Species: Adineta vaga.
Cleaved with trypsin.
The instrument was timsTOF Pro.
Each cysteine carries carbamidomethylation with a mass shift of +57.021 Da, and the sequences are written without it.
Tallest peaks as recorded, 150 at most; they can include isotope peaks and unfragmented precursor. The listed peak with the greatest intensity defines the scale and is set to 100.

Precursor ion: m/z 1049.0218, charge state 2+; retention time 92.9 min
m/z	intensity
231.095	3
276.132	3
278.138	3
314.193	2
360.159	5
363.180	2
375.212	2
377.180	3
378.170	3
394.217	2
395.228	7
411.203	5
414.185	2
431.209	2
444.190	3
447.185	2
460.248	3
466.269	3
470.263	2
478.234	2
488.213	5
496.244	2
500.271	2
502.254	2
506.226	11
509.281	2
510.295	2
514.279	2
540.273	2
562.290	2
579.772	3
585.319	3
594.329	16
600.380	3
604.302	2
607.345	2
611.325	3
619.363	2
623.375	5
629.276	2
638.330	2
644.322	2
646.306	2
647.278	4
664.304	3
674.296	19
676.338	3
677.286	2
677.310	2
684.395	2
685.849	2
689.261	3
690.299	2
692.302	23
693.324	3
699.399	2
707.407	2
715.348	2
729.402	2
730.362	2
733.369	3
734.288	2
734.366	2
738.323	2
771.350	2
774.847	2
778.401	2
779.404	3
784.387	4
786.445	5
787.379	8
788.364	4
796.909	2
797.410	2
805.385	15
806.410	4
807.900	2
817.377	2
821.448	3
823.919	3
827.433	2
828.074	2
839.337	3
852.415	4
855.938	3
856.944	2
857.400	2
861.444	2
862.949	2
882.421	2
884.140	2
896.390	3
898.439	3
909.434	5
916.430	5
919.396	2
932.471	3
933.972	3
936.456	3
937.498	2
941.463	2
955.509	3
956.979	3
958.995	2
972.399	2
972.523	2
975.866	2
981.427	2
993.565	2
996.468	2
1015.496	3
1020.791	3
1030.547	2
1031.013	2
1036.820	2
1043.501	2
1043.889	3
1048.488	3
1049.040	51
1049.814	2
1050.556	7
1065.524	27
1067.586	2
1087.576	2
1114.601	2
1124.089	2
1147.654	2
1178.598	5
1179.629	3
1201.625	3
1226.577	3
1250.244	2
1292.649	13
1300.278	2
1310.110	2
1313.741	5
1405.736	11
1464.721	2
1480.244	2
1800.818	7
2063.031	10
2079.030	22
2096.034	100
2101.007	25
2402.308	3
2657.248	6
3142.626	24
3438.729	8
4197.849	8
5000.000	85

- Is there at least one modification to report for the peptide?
  No.

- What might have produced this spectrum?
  {"ETFQWLNIEDNIQAFTK": "near certain"}

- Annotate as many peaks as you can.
  231.095 [b(2)]; 360.159 [b(3)-H2O]; 377.180 [int(TFQ)]; 378.170 [b(3)]; 395.228 [y(3)]; 466.269 [y(4)]; 470.263 [int(LNIE)]; 488.213 [b(4)-H2O]; 506.226 [b(4)]; 594.329 [y(5)]; 664.304 [a(5)]; 674.296 [b(5)-H2O]; 692.302 [b(5)]; 707.407 [y(6)]; 787.379 [b(6)-H2O]; 788.364 [b(6)-NH3]; 805.385 [b(6)]; 821.448 [y(7)]; 933.972 [y(15)++]; 1015.496 [b(8)-NH3]; 1065.524 [y(9)]; 1178.598 [y(10)]; 1292.649 [y(11)]; 1405.736 [y(12)]

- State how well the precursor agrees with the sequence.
  Taking 1049.0180 as the calculated m/z, the error equals +3.6 ppm.